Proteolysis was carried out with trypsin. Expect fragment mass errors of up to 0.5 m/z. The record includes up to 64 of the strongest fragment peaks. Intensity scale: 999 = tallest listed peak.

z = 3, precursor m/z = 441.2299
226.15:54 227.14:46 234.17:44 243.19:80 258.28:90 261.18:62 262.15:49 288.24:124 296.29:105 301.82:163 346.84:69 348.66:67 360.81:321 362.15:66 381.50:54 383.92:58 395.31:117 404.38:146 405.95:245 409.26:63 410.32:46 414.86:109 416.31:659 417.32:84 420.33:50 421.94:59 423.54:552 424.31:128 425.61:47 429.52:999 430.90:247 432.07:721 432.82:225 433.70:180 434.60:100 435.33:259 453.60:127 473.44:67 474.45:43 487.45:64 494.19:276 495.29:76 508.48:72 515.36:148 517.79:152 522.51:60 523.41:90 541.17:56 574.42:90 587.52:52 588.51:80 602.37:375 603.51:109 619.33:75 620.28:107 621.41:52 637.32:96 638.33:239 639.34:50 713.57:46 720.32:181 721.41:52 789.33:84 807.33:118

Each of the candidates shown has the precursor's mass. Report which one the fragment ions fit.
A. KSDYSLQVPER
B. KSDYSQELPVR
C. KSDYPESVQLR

KSDYPESVQLR, labeled C.

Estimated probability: 99%
Fragment matches:
y3	416.31
y5	602.37
b6^2	360.81
b4	494.19
p-H2O^3	435.33
b6	720.32
y5^2	301.82
b9^2	517.79
y4	515.36
b7^2	404.38
b8^2	453.60
y2	288.24
b7	807.33
b7-H2O^2	395.31
y5 iso1	603.51
y7^2	414.86
b5^2	296.29
b10^2	574.42
y4^2	258.28
b7-H2O	789.33
y3 iso1	417.32
b4 iso1	495.29
b6 iso1	721.41